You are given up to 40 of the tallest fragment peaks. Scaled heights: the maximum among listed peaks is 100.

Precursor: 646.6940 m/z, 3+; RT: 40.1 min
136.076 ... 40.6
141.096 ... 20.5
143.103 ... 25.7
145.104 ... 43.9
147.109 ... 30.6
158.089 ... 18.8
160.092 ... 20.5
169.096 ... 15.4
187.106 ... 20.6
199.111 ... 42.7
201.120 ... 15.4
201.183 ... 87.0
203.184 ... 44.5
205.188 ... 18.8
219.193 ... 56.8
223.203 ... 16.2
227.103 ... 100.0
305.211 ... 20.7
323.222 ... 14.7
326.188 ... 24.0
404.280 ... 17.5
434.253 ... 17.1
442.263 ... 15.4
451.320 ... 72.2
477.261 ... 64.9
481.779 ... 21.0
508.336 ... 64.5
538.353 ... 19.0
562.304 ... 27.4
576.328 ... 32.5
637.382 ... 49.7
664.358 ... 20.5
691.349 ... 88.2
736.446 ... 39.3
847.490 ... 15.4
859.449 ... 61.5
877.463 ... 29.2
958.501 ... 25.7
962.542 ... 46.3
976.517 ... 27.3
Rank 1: [iTRAQ8plex]-GDVDVSVPEVEGK[iTRAQ8plex]
Certainty: 99%
Mods: an iTRAQ 8-plex tag on the N-terminus and an iTRAQ 8-plex tag on K13; Calculated mass: 1937.0567 Da; Precursor mass error: +1.8 ppm; Share of listed intensity explained: 55%; Bonds covered: 9 of 12; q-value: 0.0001
Interpreted peaks: 169.096 VS-H2O internal; 187.106 VS internal; 227.103 PE internal; 305.211 intact tag; 451.320 y1; 477.261 b2; 481.779 y6^2; 508.336 y2; 576.328 b3; 637.382 y3; 691.349 b4; 736.446 y4; 847.490 y5-H2O; 859.449 b6-H2O; 877.463 b6; 958.501 b7-H2O; 962.542 y6; 976.517 b7

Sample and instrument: Sample: Homo sapiens. Recorded for this sample: strain: Calu-3; material: cells. Cleaved with trypsin. The instrument in this experiment was TripleTOF 5600.